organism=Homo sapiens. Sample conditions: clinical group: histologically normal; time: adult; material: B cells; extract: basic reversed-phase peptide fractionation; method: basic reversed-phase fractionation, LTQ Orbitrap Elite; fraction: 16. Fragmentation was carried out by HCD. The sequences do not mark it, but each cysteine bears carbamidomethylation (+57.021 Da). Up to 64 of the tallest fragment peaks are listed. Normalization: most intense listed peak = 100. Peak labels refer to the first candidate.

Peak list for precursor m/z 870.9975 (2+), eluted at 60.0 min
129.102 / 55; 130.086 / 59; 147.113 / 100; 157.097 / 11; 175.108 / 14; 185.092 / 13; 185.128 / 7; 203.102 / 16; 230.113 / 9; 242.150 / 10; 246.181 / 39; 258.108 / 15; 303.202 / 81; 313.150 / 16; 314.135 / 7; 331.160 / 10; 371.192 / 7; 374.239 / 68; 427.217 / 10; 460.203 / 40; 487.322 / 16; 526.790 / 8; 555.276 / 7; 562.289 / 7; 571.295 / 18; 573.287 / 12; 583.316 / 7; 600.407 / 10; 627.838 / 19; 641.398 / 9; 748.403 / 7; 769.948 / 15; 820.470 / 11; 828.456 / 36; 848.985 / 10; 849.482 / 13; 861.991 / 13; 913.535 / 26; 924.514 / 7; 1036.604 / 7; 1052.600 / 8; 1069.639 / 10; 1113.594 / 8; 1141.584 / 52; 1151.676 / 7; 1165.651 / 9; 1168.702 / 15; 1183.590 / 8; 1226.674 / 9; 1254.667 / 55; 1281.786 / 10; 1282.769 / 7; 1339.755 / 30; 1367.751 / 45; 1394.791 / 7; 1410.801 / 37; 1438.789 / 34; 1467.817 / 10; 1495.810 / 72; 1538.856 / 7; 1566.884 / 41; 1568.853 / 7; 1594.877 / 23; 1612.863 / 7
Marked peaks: 147.113 (y1+), 246.181 (y2+), 303.202 (y3+), 374.239 (y4+), 487.322 (y5+), 600.407 (y6+), 913.535 (y9+), 1069.639 (y10+), 1168.702 (y11+), 1281.786 (y12+), 641.398 (y12++), 769.948 (y14++), 820.470 (y15++), 203.102 (b2+), 331.160 (b3+), 460.203 (b4+), 573.287 (b5+), 828.456 (b7+), 1141.584 (b10+), 571.295 (b10++), 1254.667 (b11+), 627.838 (b11++), 1367.751 (b12+), 1438.789 (b13+), 1495.810 (b14+), 748.403 (b14++), 1594.877 (b15+), 129.102 (y1-H2O+), 130.086 (y1-NH3+), 1052.600 (y10-NH3+), 1151.676 (y11-NH3+), 185.092 (b2-H2O+), 313.150 (b3-H2O+), 314.135 (b3-NH3+), 555.276 (b5-H2O+), 562.289 (b10-H2O++), 175.108 (a2+), 1113.594 (a10+), 1226.674 (a11+), 1339.755 (a12+), 1410.801 (a13+), 1467.817 (a14+), 1566.884 (a15+), 861.991 (precursor-H2O++), 157.097 (internal GV), 185.128 (internal LA), 230.113 (internal TQ), 242.150 (internal LAG), 258.108 (internal QE), 371.192 (internal QEI), 427.217 (internal PSEL)
Candidate sequences:
1) TTQEIVRPSELLAGVK (confident, 99%)
Mods: none
Monoisotopic mass: 1739.9781 Da
Precursor error: +1.3 ppm
Intensity explained: 92%
Source protein: Nck-associated protein 1-like (NCKAP1L, P55160)
Position in protein: 730-745